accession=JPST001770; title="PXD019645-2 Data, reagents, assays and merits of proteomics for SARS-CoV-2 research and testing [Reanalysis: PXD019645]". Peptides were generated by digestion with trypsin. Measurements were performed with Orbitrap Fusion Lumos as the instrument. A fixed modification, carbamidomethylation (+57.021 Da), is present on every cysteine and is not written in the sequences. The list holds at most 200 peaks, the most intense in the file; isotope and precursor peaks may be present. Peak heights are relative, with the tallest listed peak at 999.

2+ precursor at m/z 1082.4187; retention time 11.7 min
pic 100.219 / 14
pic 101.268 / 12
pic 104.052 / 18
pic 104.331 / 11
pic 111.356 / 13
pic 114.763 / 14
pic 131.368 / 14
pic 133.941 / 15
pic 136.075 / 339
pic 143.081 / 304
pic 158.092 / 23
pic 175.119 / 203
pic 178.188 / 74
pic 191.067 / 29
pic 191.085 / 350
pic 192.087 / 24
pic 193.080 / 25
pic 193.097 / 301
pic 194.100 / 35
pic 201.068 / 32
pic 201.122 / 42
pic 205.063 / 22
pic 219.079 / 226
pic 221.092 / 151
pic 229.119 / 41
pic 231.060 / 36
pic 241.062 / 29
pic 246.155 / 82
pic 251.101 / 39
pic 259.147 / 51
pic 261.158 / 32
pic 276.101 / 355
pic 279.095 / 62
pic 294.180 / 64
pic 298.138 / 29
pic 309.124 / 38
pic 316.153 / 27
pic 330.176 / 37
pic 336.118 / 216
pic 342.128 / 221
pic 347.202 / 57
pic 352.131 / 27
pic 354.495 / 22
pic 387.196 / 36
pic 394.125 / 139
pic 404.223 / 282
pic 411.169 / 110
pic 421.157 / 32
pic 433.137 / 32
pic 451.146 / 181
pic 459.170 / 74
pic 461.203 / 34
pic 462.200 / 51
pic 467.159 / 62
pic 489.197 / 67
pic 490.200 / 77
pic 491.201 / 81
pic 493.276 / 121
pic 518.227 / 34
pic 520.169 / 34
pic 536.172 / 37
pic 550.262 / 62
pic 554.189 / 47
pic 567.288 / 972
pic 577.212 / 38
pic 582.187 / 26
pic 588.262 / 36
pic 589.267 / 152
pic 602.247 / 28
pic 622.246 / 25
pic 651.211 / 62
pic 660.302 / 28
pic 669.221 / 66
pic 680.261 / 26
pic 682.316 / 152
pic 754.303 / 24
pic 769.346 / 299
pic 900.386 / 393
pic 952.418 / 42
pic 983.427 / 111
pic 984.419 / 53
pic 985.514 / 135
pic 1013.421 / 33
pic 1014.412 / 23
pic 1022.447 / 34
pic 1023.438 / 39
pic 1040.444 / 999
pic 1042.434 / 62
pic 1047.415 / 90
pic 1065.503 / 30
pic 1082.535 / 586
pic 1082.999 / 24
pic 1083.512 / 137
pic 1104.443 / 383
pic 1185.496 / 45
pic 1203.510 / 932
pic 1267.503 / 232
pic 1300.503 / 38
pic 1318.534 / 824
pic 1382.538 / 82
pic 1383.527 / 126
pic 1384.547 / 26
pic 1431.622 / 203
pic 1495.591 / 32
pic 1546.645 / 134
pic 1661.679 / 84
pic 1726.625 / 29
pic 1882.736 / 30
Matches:
1) SMGYDDLDYGM[+15.9949]MSDYGTAR	98%
Modified residues: oxidation on M11 | Intensity explained: 73% | Bond coverage: 16 of 18 | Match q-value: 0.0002 | Order not fixed by the main ion series: S1-M2, Y4-D5
Peak labels: 104.052 = imm(M), 136.075 = imm(Y), 158.092 = y(1)-NH3, 175.119 = y(1), 191.085 = a(2), 192.087 = a(2) isotope, 193.097 = internal GY-CO, 194.100 = internal GY-CO isotope, 201.068 = b(2)-H2O, 201.122 = internal DL-CO, 205.063 = internal GM[+15.9949], 219.079 = b(2), 221.092 = internal GY, 229.119 = internal DL, 231.060 = internal DD, 246.155 = y(2), 251.101 = internal YD-CO, 276.101 = b(3), 279.095 = internal YD, 330.176 = y(3)-NH3, 336.118 = internal GYD, 347.202 = y(3), 352.131 = internal MGY, 387.196 = y(4)-NH3, 394.125 = internal YDD, 404.223 = y(4), 421.157 = b(4)-H2O, 451.146 = internal GYDD, 459.170 = internal DDLD, 467.159 = internal MGYD, 536.172 = b(5)-H2O, 550.262 = y(5)-NH3, 554.189 = b(5), 567.288 = y(5), 651.211 = b(6)-H2O, 669.221 = b(6), 682.316 = y(6), 769.346 = y(7), 900.386 = y(8), 983.427 = y(9)-CH4SO, 1040.444 = y(10)-CH4SO, 1047.415 = y(9), 1104.443 = y(10), 1203.510 = y(11)-CH4SO, 1267.503 = y(11), 1318.534 = y(12)-CH4SO, 1382.538 = y(12), 1431.622 = y(13)-CH4SO, 1546.645 = y(14)-CH4SO, 1661.679 = y(15)-CH4SO